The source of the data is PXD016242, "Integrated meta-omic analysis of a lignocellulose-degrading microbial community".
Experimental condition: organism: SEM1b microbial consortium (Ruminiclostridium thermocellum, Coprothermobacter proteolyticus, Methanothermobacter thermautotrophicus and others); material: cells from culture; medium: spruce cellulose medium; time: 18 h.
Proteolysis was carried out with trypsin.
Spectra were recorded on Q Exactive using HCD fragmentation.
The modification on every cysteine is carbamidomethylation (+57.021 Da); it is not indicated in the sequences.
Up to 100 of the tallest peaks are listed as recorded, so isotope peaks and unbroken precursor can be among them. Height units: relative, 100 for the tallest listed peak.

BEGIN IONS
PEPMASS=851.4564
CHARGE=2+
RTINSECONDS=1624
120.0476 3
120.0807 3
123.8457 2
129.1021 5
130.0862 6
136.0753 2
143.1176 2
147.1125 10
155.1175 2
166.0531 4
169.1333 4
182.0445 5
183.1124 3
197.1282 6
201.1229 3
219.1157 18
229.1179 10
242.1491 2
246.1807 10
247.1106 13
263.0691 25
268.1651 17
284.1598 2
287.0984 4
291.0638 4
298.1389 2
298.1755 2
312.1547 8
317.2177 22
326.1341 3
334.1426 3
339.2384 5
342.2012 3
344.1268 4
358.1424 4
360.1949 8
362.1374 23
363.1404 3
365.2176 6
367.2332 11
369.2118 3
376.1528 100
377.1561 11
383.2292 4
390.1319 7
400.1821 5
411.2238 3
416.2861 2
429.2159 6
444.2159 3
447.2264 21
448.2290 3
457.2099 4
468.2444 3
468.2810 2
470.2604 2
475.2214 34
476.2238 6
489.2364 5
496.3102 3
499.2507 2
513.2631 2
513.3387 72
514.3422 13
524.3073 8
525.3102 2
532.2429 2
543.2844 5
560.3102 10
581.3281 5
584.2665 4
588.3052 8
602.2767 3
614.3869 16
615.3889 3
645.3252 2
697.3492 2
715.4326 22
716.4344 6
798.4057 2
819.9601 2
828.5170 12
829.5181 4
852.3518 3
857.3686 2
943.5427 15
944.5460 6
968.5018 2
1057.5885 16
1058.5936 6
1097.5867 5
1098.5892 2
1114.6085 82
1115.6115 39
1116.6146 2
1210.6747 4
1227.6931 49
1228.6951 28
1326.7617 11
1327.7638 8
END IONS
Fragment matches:
y1-18: 129.1021
y1-17: 130.0862
y1: 147.1125
int(PV-28): 169.1333
int(PV): 197.1282
a2: 201.1229
int(M(ox)V-28): 219.1157
b2: 229.1179
y2: 246.1807
int(M(ox)V): 247.1106
int(DM(ox)): 263.0691
int(PVA): 268.1651
int(GND): 287.0984
int(TPV): 298.1755
b3-64: 312.1547
y3: 317.2177
b3-18: 358.1424
int(M(ox)VL): 360.1949
int(DM(ox)V): 362.1374
int(DM(ox)V) 13C: 363.1404
int(PVAV): 367.2332
int(TPVA): 369.2118
b3: 376.1528
b3 13C: 377.1561
int(LGND): 400.1821
b4-64: 411.2238
y4: 416.2861
a4: 447.2264
a4 13C: 448.2290
b4-18: 457.2099
b4: 475.2214
b4 13C: 476.2238
y5-17: 496.3102
y5: 513.3387
y5 13C: 514.3422
b5-64: 524.3073
b5-64 13C: 525.3102
a5: 560.3102
b6-64: 581.3281
b5: 588.3052
y6: 614.3869
y6 13C: 615.3889
b6: 645.3252
y7: 715.4326
y7 13C: 716.4344
y8: 828.5170
y8 13C: 829.5181
b8-17: 857.3686
y9: 943.5427
y9 13C: 944.5460
y10: 1057.5885
y10 13C: 1058.5936
y11-17: 1097.5867
y11-17 13C: 1098.5892
y11: 1114.6085
y11 13C: 1115.6115
y11 13C2: 1116.6146
y12-17: 1210.6747
y12: 1227.6931
y12 13C: 1228.6951
y13: 1326.7617
y13 13C: 1327.7638
Ranking:
1. LDM(ox)VLGNDITTPVAVK (confidence 0.99)
Molecular formula: C74H128N18O25S
Theoretical neutral mass: 1700.9019 Da
Precursor mass error: -2.1 ppm
Intensity explained: 88%
Cleavages seen: 14 of 15
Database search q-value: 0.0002
Protein: 3-isopropylmalate dehydratase large subunit (leuC, A3DHI4)
Organism: Acetivibrio thermocellus
Residues whose order the peaks leave open: L1-D2